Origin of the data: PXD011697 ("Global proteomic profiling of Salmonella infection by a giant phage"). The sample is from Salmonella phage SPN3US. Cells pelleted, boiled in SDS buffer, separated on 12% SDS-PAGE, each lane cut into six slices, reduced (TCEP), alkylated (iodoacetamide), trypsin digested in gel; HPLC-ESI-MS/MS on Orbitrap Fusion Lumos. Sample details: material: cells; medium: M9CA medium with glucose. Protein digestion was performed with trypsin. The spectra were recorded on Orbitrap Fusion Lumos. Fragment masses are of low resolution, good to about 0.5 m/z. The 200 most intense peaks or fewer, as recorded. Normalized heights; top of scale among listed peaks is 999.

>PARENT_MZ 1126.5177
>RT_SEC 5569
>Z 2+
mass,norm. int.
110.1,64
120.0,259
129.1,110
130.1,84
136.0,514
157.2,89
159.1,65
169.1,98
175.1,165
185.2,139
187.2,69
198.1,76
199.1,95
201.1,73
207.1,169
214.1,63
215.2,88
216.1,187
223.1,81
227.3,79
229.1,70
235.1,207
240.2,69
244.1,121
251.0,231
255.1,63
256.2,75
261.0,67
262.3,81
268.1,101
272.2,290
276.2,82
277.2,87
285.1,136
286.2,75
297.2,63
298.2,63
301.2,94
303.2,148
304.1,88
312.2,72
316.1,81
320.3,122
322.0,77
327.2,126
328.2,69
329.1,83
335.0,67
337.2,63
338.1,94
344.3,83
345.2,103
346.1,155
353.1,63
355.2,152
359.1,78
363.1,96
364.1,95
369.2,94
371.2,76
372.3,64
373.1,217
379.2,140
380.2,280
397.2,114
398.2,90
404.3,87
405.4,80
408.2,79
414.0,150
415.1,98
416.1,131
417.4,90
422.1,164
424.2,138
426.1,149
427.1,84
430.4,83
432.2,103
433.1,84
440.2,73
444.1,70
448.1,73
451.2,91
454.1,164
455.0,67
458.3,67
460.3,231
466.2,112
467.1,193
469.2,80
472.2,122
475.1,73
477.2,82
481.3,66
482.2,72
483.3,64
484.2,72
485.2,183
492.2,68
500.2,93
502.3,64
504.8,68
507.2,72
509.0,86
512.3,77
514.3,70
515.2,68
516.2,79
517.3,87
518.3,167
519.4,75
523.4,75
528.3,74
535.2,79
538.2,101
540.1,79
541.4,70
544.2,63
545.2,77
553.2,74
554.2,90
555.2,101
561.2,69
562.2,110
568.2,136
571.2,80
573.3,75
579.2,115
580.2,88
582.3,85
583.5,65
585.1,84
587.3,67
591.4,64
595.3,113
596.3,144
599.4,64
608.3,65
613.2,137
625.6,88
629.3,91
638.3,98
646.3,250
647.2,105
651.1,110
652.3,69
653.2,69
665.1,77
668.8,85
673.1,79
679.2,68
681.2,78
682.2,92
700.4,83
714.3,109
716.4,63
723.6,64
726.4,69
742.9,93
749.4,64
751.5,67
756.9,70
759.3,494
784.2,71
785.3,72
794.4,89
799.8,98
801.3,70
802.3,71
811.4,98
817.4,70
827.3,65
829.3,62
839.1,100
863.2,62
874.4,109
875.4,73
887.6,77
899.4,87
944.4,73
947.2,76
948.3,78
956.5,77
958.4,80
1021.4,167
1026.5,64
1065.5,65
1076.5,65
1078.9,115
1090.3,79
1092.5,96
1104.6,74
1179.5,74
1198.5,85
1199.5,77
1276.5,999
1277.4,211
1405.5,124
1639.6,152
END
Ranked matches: {"FSYSQSFEPSAFDLWSTPR": "99%"}
Chemical formula: C105H142N24O32 | Intensity explained: 30% | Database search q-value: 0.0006 | Observed mass: 2251.021 Da | Cleavage: one end was not made by the enzyme
Explained peaks: 175.1 = y1+; 272.2 = y2+; 373.1 = y3+; 460.3 = y4+; 646.3 = y5+; 759.3 = y6+; 874.4 = y7+; 1021.4 = y8+; 1092.5 = y9+; 1179.5 = y10+; 1276.5 = y11+; 1405.5 = y12+; 1639.6 = y14+; 235.1 = b2+; 485.2 = b4+; 613.2 = b5+; 700.4 = b6+; 255.1 = y2-NH3+; 355.2 = y3-H2O+; 629.3 = y5-NH3+; 380.2 = b3-H2O+; 467.1 = b4-H2O+; 595.3 = b5-H2O+; 682.2 = b6-H2O+; 829.3 = b7-H2O+; 958.4 = b8-H2O+; 207.1 = a2+; 585.1 = a5+; 948.3 = a8+; 136.0 = Y immonium; 159.1 = W immonium; 647.2 = y5+ iso1; 875.4 = y7+ iso1; 1277.4 = y11+ iso1